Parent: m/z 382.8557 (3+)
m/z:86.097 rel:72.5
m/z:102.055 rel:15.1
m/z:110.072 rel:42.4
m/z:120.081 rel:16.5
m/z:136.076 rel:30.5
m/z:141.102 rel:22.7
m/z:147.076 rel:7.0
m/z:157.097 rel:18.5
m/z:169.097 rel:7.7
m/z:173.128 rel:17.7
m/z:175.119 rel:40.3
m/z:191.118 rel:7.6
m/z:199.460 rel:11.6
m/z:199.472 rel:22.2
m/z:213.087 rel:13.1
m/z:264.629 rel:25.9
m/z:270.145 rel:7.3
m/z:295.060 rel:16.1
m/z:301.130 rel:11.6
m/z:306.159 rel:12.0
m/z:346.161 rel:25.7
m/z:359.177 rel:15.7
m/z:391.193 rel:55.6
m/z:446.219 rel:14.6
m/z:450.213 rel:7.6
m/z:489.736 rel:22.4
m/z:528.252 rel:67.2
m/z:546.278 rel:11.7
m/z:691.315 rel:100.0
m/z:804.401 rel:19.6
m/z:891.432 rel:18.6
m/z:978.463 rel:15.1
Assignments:
175.119,y1 +R
391.193,y3 +SE
528.252,y4 +H
264.629,y4^2
691.315,y5 +Y
346.161,y5^2
804.401,y6 +I
891.432,y7 +S
446.219,y7^2
978.463,y8 +S
489.736,y8^2
359.177,y9^3 +P
169.097,b2 +AP
141.102,a2
301.130,int. YH
86.097,Imm-L/I
102.055,Imm-E
110.072,Imm-H
136.076,Imm-Y
Top candidate: APSSIYHSER
How sure: 99%
Modified residues: none; Elemental formula: C49H75N15O17; Calculated monoisotopic mass: 1145.5465 Da; Explained intensity: 79%; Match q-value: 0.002; Neutral mass: 1145.545 Da; Order not fixed by the main ion series: S8-E9

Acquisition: Enzyme used for proteolysis: trypsin.